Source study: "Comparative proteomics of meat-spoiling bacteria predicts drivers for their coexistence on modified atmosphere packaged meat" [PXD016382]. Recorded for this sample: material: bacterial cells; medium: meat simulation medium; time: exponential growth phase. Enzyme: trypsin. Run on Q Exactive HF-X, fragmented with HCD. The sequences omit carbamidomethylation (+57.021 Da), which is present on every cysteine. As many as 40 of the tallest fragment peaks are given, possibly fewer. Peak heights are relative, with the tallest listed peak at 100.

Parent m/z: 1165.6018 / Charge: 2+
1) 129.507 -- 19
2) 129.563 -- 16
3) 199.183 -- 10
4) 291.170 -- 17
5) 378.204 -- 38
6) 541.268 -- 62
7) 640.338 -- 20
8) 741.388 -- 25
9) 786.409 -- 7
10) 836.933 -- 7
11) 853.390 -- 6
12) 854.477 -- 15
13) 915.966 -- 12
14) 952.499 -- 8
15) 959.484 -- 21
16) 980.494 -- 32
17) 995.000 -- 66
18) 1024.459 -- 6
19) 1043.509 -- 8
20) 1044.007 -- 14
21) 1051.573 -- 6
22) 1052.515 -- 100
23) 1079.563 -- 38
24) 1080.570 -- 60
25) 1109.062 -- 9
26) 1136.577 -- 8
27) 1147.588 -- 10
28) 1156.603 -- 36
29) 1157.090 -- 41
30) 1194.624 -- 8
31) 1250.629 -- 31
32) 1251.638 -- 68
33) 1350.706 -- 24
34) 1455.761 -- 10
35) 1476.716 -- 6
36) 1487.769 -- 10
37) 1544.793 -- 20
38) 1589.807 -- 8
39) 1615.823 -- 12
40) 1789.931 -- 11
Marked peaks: y3 at 291.17; y4 at 378.20; y5 at 541.27; y6 at 640.34; y7 at 741.39; y8 at 854.48; y10 at 1080.57; y11 at 1194.62; y12 at 1251.64; y13 at 1350.71; y14 at 1487.77; y15 at 1544.79; y16 at 1615.82; y18^2 at 915.97; y19^2 at 959.48; y20^2 at 995.00; y21^2 at 1052.52; y22^2 at 1109.06; b8 at 786.41; b10 at 980.49; b11 at 1079.56; b12 at 1136.58; b13 at 1250.63; b15 at 1476.72; b16 at 1589.81; b18 at 1789.93; y21-18^2 at 1043.51; y21-17^2 at 1044.01; b17-18^2 at 836.93; a2 at 199.18; a10 at 952.50; a11 at 1051.57; prec-18^2 at 1156.60; prec-17^2 at 1157.09
Rank 1: IIN(+0.98)ASSQAGHVGNPELTVYSGSK
Confidence in the match: 99%
Modifications: deamidation on N3